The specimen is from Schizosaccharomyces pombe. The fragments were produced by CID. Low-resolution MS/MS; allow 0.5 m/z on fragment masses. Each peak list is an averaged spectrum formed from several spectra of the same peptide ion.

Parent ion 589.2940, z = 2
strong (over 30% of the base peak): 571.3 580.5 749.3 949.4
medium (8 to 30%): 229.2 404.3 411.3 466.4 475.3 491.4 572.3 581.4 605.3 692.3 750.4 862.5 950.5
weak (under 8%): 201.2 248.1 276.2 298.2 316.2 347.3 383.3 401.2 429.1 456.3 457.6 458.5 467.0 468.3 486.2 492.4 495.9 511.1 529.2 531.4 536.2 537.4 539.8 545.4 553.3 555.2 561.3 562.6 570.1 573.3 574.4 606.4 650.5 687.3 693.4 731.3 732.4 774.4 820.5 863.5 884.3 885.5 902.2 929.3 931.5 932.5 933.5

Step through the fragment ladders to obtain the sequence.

The precursor's neutral mass is 1176.573 Da, given m/z 589.2940 and charge 2+.

y series, read from the C-terminus, starting from water plus a proton (19.018):
y2 276.2: +257.2 = possibly A + W, or E + K/Q, or R + T
y3 347.3: +71.1 = A
y4 404.3: +57.0 = G
y5 491.4: +87.1 = S
y6 605.3: +113.9 = N
y7 692.3: +87.0 = S
y8 749.3: +57.0 = G
y9 862.5: +113.2 = L/I
y10 949.4: +86.9 = S
What remains between the final y ion and the whole peptide (MH+)? 228.2 = possibly D + L/I, or E + V, or M + P, or N + N

The b ions, taken from the N-terminus, build up from a proton (1.007):
b2 229.2: +228.2 = possibly D + L/I, or E + V, or M + P, or N + N
b3 316.2: +87.0 = S
b5 486.2: +170.0 = possibly A + V, or G + L/I
b7 687.3: +201.1 = possibly N + S
b8 774.4: +87.1 = S

Partial sequence: [228.2 Da]SLGSNSGA[257.2 Da]. L is written for L/I.

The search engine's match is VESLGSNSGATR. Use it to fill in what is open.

VE weighs 228.111, for the gap of 228.2.
TR weighs 257.149, for the gap of 257.2.
Peptide mass: 1176.573 Da (calculated).

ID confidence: 99%
Interpreted peaks: 276.2 y2, 347.3 y3, 404.3 y4, 491.4 y5, 605.3 y6, 692.3 y7, 749.3 y8, 862.5 y9, 949.4 y10, 475.3 y10 2+, 539.8 y11 2+, 229.2 b2, 316.2 b3, 486.2 b5, 687.3 b7, 774.4 b8, 731.3 y8-H2O, 931.5 y10-H2O, 466.4 y10-H2O 2+, 298.2 b3-H2O, 411.3 b4-H2O, 468.3 b5-H2O, 201.2 a2, 401.2 a4, 580.5 parent-H2O 2+, 492.4 y5 iso1, 606.4 y6 iso1, 693.4 y7 iso1, 750.4 y8 iso1, 863.5 y9 iso1, 950.5 y10 iso1